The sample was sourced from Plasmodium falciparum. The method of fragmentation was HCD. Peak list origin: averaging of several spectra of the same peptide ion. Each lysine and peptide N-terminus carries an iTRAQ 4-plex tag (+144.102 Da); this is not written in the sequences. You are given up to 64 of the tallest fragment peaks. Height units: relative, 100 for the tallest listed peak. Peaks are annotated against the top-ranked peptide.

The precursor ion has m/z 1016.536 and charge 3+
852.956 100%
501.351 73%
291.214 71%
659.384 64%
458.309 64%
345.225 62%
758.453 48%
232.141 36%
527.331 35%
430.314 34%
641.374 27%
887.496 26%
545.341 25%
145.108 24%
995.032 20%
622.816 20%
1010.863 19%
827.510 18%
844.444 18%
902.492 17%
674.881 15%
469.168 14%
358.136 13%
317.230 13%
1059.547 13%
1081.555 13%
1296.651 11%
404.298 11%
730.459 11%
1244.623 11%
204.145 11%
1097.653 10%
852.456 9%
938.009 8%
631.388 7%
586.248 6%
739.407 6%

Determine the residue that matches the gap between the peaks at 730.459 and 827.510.
Subtraction gives 97.051, which matches the residue mass of proline (P) (97.053).

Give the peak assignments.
{"y1+": 291.21, "y2+": 404.30, "y3+": 501.35, "y5+": 730.46, "y6+": 827.51, "y8+": 1097.65, "y10++": 674.88, "y13++": 852.96, "y14++": 902.49, "y15++": 938.01, "y16++": 995.03, "b1+": 232.14, "b2+": 345.23, "b3+": 458.31, "b4+": 545.34, "b5+": 659.38, "b6+": 758.45, "b7+": 887.50, "b9+": 1059.55, "b11+": 1244.62, "y13-NH3++": 844.44, "b4-H2O+": 527.33, "b5-H2O+": 641.37, "a1+": 204.15, "a2+": 317.23, "a3+": 430.31, "a5+": 631.39, "p-NH3+++": 1010.86, "internal GDNA": 358.14, "intact tag": 145.11}

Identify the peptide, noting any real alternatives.
SLLSNVEGDNAVPMQHNNRPTQPLK
Estimated confidence: firm
Next best: none